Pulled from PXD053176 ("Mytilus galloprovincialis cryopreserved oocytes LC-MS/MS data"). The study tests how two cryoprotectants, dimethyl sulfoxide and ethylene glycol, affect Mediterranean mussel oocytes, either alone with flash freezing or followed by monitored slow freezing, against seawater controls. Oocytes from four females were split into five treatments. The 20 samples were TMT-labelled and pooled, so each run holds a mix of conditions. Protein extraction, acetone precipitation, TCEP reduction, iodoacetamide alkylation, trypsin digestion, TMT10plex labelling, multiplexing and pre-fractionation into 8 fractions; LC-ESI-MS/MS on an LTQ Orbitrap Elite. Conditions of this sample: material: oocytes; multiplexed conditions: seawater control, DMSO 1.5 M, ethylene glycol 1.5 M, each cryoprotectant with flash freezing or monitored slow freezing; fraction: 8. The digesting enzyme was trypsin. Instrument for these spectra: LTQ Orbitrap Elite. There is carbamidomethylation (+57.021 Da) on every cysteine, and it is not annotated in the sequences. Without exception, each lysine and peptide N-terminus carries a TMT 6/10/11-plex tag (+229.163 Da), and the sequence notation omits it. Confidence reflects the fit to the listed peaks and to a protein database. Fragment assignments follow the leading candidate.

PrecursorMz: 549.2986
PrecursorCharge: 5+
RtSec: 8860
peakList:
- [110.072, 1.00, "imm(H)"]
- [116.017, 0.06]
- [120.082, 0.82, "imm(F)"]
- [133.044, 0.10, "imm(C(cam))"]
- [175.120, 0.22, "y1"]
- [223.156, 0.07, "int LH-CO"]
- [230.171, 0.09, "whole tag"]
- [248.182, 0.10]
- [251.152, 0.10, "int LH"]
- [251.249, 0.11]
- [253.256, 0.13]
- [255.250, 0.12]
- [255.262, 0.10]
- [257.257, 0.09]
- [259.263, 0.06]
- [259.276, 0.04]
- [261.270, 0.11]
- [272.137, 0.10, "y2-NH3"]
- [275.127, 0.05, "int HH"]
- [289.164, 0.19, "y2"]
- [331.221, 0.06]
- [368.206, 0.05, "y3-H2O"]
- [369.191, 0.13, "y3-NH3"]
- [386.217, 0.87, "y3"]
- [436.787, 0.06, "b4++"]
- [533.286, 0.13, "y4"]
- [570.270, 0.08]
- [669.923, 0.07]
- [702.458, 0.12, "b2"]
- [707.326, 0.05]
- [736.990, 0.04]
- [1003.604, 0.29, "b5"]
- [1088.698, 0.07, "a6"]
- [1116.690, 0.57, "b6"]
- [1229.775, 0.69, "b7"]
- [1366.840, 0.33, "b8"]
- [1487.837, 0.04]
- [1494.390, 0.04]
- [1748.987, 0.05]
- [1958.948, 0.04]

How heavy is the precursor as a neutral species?
By the relation M = (m/z − 1.00728) × 5, M is 2741.457 Da.

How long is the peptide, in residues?
19 amino acid residues.

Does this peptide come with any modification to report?
No modification to report.

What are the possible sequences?
KDVAMLLHHLGFDCNFPNR
Posterior probability: 99%
Alternative assignments: none

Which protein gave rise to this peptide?
Alpha-mannosidase (MGAL_10B082216, A0A8B6DBK2), residues 1100 to 1118; it is shared, with other genes numbering 2.

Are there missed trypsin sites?
1 left uncut: after K1.

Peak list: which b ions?
b2, b4, b5, b6, b7 and b8.